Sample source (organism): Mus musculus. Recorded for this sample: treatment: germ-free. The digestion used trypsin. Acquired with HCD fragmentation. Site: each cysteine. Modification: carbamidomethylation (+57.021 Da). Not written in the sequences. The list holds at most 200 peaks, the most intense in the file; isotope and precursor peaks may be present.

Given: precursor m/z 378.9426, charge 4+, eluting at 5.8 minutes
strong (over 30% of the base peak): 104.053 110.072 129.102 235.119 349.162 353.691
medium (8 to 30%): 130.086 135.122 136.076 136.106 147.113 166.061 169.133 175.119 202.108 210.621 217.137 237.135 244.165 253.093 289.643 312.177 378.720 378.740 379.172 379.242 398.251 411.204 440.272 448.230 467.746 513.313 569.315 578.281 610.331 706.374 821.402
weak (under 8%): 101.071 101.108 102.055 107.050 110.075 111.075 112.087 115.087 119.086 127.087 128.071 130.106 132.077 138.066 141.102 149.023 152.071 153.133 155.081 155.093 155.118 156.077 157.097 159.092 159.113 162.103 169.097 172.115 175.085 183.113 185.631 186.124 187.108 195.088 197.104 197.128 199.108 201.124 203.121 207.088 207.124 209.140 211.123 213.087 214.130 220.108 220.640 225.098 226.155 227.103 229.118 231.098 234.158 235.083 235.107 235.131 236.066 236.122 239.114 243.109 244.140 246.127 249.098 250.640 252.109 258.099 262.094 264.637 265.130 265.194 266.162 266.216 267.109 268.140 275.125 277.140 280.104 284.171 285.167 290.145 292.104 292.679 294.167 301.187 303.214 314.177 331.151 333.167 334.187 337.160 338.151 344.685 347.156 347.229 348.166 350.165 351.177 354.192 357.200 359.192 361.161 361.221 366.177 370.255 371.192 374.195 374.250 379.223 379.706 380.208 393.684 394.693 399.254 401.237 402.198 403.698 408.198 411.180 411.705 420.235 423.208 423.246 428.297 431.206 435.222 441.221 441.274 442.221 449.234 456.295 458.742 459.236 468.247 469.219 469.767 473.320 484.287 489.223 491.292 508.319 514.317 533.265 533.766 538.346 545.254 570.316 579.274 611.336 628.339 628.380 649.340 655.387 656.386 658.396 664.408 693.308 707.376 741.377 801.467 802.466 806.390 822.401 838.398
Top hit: PHNVMIDHEHRK
Estimated confidence: very strong, 99%
Intensity explained: 52%
Protein: Casein kinase II subunit alpha (Csnk2a1, Q60737)
Residues: 159-170
Observed mass: 1511.741 Da
Order taken from the database: P1-H2
Peak assignments: immonium H at 110.072 | b2 at 235.119 | y1-H2O at 129.102 | b3 at 349.162 | immonium M at 104.053 | y5++ at 353.691 | y1-NH3 at 130.086 | y1 at 147.113 | b4 at 448.230 | y3 at 440.272 | y4 at 569.315 | y6++ at 411.204 | y7++ at 467.746 | internal DH at 253.093 | y5 at 706.374 | y6 at 821.402 | y5++ 13C at 354.192 | internal HN at 252.109 | y7-H2O++ at 458.742 | internal DH-CO at 225.098 | a4 at 420.235 | immonium E at 102.055 | internal HE at 267.109 | y2 at 303.214 | b2 13C at 236.122 | internal HE-H2O at 249.098 | y6-H2O++ at 402.198 | y6++ 13C at 411.705 | a2 at 207.124 | internal ID-CO at 201.124 | internal HE-CO at 239.114 | y7++ 13C at 468.247 | immonium H 13C at 111.075 | immonium R-NH3 at 112.087 | y4 13C at 570.316 | y3 13C at 441.274 | y5-H2O++ at 344.685 | y8++ at 533.265 | internal IDH at 366.177 | y1-H2O 13C at 130.106 | internal HR at 294.167 | y7-NH3++ at 459.236 | y5 13C at 707.376 | b5 at 579.274 | b3 13C at 350.165 | b4-NH3 at 431.206 | internal HNV at 351.177 | y3++ at 220.640 | internal EHR at 423.208 | b3-H2O at 331.151 | y3-NH3 at 423.246 | b4 13C at 449.234 | y8++ 13C at 533.766 | immonium K at 101.108 | b3++ at 175.085 | internal ID at 229.118 | y6 13C at 822.401